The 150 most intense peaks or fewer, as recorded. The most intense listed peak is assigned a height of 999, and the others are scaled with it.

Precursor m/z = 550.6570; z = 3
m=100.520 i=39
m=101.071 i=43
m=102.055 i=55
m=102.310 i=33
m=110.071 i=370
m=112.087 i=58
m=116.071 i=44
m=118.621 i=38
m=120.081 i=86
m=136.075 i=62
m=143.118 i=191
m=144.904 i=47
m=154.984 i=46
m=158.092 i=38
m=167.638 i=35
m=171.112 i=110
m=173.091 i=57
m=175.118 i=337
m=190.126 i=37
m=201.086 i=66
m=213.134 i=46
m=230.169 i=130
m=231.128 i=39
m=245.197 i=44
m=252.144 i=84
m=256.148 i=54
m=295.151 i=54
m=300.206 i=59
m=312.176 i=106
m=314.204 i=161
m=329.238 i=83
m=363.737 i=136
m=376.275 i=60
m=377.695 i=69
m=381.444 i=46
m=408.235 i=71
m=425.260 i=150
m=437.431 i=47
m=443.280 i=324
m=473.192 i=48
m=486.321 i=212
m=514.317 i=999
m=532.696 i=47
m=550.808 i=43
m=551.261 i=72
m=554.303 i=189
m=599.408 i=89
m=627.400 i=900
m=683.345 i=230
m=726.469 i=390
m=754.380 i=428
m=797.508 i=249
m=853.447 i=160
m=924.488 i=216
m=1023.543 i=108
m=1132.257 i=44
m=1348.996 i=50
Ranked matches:
1. (tmt)-VNAIVAVAEELHR	confident
Molecular formula: C70[13C]4H125N20[15N]O21; Calculated mass: 1648.9463 Da; Mass error: +1.7 ppm; Share of listed intensity explained: 79%; Cleavages seen: 12 of 12; Observed mass: 1648.949 Da; Order not fixed by the main ion series: none
Peaks accounted for:
  514.317 b3
  627.400 b4
  754.380 y6
  726.469 b5
  110.071 immonium H
  175.118 y1
  443.280 b2
  797.508 b6
  683.345 y5
  924.488 y8
  486.321 a3
  143.118 int. VA-CO
  554.303 y4
  853.447 y7
  425.260 y3
  230.169 intact tag
  171.112 int. VA
  312.176 y2
  599.408 a4
  329.238 b1
  408.235 y3-NH3
  377.695 y6²⁺
  201.086 int. AE
  112.087 immonium R-NH3
  173.091 int. AE-CO
  102.055 immonium E
  295.151 y2-NH3
  213.134 y3²⁺
  158.092 y1-NH3

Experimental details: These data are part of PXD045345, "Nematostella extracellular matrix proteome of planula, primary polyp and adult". The analysed material came from Nematostella vectensis. Experimental condition: material: decellularized mesoglea (extracellular matrix). Enzymatic digestion was performed using trypsin. Note that the instrument was Q Exactive.